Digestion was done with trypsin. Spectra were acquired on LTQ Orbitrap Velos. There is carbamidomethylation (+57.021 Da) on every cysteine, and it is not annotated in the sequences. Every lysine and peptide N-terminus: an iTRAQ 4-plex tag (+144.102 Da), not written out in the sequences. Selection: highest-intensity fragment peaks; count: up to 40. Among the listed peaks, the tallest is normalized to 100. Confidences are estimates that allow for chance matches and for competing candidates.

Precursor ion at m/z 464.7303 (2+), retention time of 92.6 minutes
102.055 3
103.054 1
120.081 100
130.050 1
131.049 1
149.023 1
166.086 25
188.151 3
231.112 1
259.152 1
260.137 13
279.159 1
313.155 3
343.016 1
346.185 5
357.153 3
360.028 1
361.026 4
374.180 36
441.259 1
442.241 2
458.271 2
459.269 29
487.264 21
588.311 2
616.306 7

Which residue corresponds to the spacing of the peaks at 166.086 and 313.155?
It works out to 147.069, which fits phenylalanine (F) (residue mass 147.068).

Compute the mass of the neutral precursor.
Computed: 927.446 Da. Method: (m/z − 1.00728) × 2.

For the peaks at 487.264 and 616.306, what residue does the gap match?
A residue mass of 129.043, that of glutamate (E), matches the observed gap of 129.042.

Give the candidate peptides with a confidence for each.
{"ADVGEFF": "85%", "something unlisted": "15%"}

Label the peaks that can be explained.
m/z 102.055: immonium E
m/z 120.081: immonium F
m/z 166.086: y1
m/z 188.151: a1
m/z 313.155: y2
m/z 459.269: a4
m/z 487.264: b4
m/z 588.311: a5
m/z 616.306: b5

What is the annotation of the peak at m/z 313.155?
m/z 313.155 is due to y2, that is, the last 2 residues (FF), charge 1+.